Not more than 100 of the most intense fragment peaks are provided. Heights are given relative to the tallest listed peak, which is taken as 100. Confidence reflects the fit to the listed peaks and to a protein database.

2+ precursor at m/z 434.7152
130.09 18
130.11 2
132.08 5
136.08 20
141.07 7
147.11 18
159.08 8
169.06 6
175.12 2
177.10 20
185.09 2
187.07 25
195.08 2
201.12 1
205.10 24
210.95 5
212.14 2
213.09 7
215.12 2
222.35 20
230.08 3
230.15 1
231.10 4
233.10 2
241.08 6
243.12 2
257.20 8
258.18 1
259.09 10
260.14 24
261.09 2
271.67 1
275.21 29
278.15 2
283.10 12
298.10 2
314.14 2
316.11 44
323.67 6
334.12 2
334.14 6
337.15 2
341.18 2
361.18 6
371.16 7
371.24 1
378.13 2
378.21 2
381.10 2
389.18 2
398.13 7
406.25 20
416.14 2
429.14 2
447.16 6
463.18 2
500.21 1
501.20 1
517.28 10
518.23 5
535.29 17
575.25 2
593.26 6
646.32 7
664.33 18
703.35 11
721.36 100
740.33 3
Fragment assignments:
y6	721.36
internal-GEE	316.11
y2	275.21
internal-GE	187.07
internal-MK	260.14
b2	205.10
y3	406.25
a2	177.10
y1-NH3	130.09
y1	147.11
y5	664.33
y4	535.29
y6-H2O	703.35
internal-EE	259.09
y4-H2O	517.28
y2-H2O	257.20
internal-GE-CO	159.08
y5-H2O	646.32
internal-EE-H2O	241.08
internal-GE-H2O	169.06
b3	334.14
y5-H2O(2+)	323.67
internal-GEEM	447.16
y6(2+)	361.18
internal-EEMK	518.23
internal-EE-CO	231.10
internal-EMK	389.18
internal-GEE-H2O	298.10
internal-EM	261.09
b4	463.18
internal-EM-CO	233.10
y2-NH3	258.18
Suggested sequence: FGEEMKK (secure, 99%)
Calculated monoisotopic mass: 867.4160 Da; Mass error: -0.2 ppm; Bonds covered: 6 of 6; Precursor neutral mass: 867.416 Da

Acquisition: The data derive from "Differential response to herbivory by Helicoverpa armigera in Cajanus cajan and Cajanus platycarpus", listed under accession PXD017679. The sample was taken from Cajanus cajan. Recorded for this sample: material: leaf. Proteins were digested with trypsin. Spectrometer: Q Exactive HF.